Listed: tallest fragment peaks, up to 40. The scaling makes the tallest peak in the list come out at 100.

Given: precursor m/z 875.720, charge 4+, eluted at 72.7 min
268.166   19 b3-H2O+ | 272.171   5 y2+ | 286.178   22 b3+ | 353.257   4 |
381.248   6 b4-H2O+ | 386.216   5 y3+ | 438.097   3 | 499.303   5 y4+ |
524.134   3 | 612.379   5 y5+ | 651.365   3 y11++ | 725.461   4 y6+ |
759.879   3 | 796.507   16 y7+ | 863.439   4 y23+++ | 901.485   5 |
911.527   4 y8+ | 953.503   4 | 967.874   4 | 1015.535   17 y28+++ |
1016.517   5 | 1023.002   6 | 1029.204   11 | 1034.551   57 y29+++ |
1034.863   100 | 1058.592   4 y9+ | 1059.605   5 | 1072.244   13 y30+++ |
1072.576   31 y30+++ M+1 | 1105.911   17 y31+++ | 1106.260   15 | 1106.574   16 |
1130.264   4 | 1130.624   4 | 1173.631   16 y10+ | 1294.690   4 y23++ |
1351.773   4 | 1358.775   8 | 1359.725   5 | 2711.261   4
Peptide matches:
* LATLGGSQALGLDREIGNFEVGKDFDALLINPR - 0.90
Molecular formula: C155H251N43O49
Bonds covered: 15 of 32
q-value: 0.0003
Protein match: Guanine deaminase (Gda, Q9WTT6)
Position in protein: 371-403
Organism: Rattus norvegicus
Neutral mass: 3498.851 Da
Stretches of unproven order: L1-A2, G6-L10, G11-G22, P32-R33

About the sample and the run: Species: Rattus norvegicus. Protease used: trypsin. Data were collected on Q Exactive.